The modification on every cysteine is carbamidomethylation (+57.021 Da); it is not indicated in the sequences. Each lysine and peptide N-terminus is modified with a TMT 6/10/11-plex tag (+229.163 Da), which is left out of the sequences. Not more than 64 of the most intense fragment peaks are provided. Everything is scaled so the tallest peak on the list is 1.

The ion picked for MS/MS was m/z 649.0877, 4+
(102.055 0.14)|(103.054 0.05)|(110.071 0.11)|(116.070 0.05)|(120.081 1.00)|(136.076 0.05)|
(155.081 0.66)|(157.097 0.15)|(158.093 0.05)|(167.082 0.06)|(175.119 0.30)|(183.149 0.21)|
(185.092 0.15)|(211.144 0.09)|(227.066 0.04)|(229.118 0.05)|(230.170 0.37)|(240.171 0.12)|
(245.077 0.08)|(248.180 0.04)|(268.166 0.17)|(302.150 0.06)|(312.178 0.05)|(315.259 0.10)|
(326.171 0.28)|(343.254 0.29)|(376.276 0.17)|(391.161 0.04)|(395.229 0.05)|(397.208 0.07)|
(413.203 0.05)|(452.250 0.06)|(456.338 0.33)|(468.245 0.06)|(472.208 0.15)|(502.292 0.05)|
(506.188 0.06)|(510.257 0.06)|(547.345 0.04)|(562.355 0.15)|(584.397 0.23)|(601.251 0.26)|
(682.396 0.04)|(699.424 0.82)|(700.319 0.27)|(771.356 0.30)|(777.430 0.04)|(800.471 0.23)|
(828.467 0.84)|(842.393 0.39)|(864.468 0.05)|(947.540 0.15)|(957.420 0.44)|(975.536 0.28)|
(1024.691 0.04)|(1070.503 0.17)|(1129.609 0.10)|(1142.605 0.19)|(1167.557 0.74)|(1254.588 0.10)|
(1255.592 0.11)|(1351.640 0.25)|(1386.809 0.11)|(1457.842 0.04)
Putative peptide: LLQDEFPGIPSPLDAAVECHR
Match confidence: 0.99
Mods: only the fixed ones; Elemental formula: C112[13C]4H182N29[15N]O35S; Calculated mass: 2592.3209 Da; Precursor error: +0.3 ppm; Intensity explained: 89%; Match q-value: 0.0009; Taxon: Homo sapiens; Observed mass: 2592.322 Da
Peak identities: 175.12: y1 +R, 312.18: y2 +H, 472.21: y3 +C, 601.25: y4 +E, 700.32: y5 +V, 771.36: y6 +A, 842.39: y7 +A, 957.42: y8 +D, 1070.50: y9 +L, 1167.56: y10 +P, 1254.59: y11 +S, 1351.64: y12 +P, 343.25: b1 +L, 456.34: b2 +L, 584.40: b3 +Q, 699.42: b4 +D, 828.47: b5 +E, 975.54: b6 +F, 1129.61: b8 +PG, 158.09: y1-NH3, 682.40: b4-NH3, 315.26: a1, 800.47: a5, 947.54: a6, 155.08: PG internal, 157.10: PS-CO internal, 167.08: PS-H2O internal, 183.15: IP-CO internal, 185.09: PS internal, 211.14: IP internal, 227.07: DE-H2O internal, 229.12: LD internal, 245.08: DE internal, 268.17: PGI internal, 302.15: FPG internal, 326.17: PLD internal, 395.23: IPSP internal, 397.21: PLDA internal, 413.20: SPLD internal, 452.25: PGIPS internal, 468.25: PLDAA internal, 510.26: PSPLD internal, 102.06: imm(E), 110.07: imm(H), 120.08: imm(F), 230.17: tag ion, 1255.59: y11 M+1

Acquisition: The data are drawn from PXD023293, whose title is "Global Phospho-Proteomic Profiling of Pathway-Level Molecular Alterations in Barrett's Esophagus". The biological material was derived from Homo sapiens. The sample: material: esophageal biopsy; multiplexed: Barrett's esophagus, paired adjacent normal and non-Barrett's control biopsies. Enzymatic digestion was performed using trypsin. Acquisition instrument: Q Exactive HF-X. The peak lists were processed by MaxQuant, which moves fragments of known charge to their 1+ m/z.